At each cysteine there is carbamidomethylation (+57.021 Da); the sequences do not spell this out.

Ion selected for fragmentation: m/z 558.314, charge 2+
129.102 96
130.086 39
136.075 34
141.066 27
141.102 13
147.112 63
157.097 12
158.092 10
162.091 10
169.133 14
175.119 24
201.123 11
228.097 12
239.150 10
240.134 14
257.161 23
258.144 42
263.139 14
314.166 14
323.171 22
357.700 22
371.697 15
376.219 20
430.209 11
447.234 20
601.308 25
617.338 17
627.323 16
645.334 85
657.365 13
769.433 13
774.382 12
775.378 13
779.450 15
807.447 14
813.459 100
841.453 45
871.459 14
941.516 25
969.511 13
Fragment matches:
ion	m/z
y1+ +K	147.11
b3+ +[Delta:H(2)C(2)]-YTR	447.23
b5+ +PT	645.33
b5++	323.17
b6++ +P	371.70
b7+ +V	841.45
b8+ +Q	969.51
y1-H2O+	129.10
y1-NH3+	130.09
y2-H2O+	257.16
y2-NH3+	258.14
b3-NH3+	430.21
b5-H2O+	627.32
b5-H2O++	314.17
a1+	162.09
a2+	263.14
a5+	617.34
a7+	813.46
a8+	941.52
imm Y	136.08
Peptide matches: {"[Delta:H(2)C(2)]-YTRPTPVQK": 0.80}
Observed mass: 1114.613 Da

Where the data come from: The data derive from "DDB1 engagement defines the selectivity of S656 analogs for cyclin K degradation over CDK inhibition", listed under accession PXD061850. organism=Homo sapiens. Conditions of this sample: strain: OCI-AML5; material: cells. The enzyme used for digestion was trypsin. These are HCD spectra acquired on Q Exactive HF.